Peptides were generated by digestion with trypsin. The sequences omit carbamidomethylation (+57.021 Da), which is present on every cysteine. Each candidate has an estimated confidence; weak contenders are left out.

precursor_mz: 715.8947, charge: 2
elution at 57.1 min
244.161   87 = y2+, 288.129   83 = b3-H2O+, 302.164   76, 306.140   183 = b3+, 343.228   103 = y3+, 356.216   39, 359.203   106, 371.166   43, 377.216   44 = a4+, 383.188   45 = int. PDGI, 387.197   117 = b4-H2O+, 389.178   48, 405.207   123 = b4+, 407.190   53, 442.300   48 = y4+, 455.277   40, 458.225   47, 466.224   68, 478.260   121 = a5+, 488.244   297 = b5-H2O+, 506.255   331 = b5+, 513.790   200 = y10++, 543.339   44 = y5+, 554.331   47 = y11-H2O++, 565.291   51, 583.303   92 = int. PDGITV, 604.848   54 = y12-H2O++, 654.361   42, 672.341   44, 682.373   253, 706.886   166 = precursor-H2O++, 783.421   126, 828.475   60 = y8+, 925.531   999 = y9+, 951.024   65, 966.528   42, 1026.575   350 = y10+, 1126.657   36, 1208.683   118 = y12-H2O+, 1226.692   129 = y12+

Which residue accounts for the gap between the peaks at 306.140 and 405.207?
The gap comes to 99.067. The residue that fits is valine (V), residue mass 99.068.

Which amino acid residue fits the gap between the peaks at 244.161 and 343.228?
The difference is 99.067, which corresponds to valine (V), residue mass 99.068.

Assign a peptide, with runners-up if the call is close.
1) GFTVTPDGITVVPK - 99%

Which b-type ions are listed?
b3, b4 and b5.

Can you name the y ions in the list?
y2, y3, y4, y5, y8, y9, y10 and y12.

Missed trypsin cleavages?
Zero missed sites.

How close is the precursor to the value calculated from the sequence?
The theoretical value, m/z 715.8981, yields a relative error of -4.8 ppm.